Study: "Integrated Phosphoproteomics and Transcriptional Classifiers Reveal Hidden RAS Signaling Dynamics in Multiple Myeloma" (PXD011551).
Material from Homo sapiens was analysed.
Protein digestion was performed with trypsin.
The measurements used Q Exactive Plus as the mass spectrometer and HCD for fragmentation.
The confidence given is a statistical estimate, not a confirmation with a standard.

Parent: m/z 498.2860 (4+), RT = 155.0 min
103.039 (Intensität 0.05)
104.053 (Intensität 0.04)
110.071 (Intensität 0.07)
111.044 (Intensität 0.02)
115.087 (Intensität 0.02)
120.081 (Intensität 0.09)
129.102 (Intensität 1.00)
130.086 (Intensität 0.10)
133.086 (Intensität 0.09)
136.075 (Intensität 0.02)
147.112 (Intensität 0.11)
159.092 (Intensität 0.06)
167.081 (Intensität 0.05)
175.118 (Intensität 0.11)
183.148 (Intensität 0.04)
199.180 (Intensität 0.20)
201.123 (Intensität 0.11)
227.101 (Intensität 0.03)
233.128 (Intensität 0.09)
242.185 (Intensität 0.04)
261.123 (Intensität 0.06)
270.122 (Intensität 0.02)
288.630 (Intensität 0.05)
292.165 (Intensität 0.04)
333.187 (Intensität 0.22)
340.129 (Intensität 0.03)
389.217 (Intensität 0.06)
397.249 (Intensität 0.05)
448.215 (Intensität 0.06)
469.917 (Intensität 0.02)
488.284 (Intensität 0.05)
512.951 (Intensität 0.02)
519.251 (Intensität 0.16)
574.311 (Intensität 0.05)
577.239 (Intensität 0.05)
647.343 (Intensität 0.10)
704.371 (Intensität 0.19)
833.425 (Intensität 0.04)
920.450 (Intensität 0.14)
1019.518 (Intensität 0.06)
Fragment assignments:
175.118 → y1
333.187 → y3
448.215 → y4
519.251 → y5
647.343 → y6
833.425 → y7
920.450 → y8
1019.518 → y9
574.311 → y10^2
704.371 → y12^2
469.917 → y12^3
199.180 → a2
389.217 → KPY internal
488.284 → PYKV internal
136.075 → imm. Y
159.092 → imm. W
Putative peptide: LLDLKPYKVSWKADGTR
Conf.: secure, 99%
Mods: none
Monoisotopic mass: 1989.1047 Da
Intensity explained: 40%
Cleavages seen: 10 of 16
Source protein: mRNA-capping enzyme (RNGTT, O60942)
Protein positions: 283-299
Taxon: Homo sapiens
Observed mass: 1989.115 Da
Residues whose order the peaks leave open: L1-K5, P6-Y7, G15-T16